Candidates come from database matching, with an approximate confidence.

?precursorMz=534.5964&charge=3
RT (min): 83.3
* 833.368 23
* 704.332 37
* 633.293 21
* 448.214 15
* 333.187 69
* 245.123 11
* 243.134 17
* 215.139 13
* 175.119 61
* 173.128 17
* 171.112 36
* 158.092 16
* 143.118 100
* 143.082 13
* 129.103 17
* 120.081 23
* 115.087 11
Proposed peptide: GLEEQVIEAANDASR
Match confidence: near certain, 99%
Modified residues: none | Chemical formula: C65H108N20O27 | Precursor mass error: -1.2 ppm | Share of listed intensity explained: 89% | Bond coverage: 7 of 14 | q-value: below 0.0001 | Neutral mass: 1600.767 Da | Stretches of unproven order: G1-L2, E3-I7, A10-N11, A13-S14
Labelled peaks: 143.118 a2, 333.187 y3, 175.119 y1, 704.332 y7, 171.112 b2, 833.368 y8, 633.293 y6, 243.134 LE internal, 158.092 y1-NH3, 448.214 y4, 215.139 LE-CO internal, 143.082 AA internal, 245.123 y2-NH3, 115.087 AA-CO internal

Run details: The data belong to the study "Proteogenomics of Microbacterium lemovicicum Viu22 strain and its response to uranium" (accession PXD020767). Organism: Microbacterium sp. LEw-1055. Sample details: strain: Viu22. Peptides were produced with trypsin as the protease. Mass spectrometer used: Q Exactive HF.